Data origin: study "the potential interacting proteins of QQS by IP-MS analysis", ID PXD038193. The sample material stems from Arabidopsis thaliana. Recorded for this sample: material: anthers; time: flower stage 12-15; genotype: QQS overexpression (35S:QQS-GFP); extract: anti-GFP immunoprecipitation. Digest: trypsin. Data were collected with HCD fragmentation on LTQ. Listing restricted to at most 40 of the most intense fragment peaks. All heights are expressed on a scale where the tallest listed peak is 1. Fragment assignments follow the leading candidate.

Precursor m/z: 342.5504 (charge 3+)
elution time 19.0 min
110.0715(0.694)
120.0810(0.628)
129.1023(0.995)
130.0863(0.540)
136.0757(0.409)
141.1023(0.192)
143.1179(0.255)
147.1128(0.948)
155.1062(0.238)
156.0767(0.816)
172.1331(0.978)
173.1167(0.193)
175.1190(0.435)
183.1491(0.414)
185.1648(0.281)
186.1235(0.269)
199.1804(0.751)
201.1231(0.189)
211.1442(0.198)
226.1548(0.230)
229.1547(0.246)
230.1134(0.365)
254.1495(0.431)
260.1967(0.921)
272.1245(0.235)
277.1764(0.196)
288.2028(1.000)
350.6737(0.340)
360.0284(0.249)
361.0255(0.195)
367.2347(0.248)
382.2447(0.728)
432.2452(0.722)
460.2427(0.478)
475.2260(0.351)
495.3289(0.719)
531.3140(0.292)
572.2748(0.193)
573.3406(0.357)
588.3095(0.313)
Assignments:
y1 +K 147.1128
y2 +L 260.1967
y4 +GD 432.2452
y5 +V 531.3140
b2 +KP 226.1548
b4 +GV 382.2447
b5 +L 495.3289
y1-H2O 129.1023
y1-NH3 130.0863
internal-PGV 254.1495
internal-VGD 272.1245
internal-PGVL 367.2347
Call: KPGVLVGDLK
Certainty: firm, 99%
Alternative assignments: nothing close
Mods: none
Molecular formula: C47H84N12O13
Calculated mass: 1024.6281 Da
Error: +1.3 ppm
Matched intensity: 38%
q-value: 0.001
Precursor neutral mass: 1024.629 Da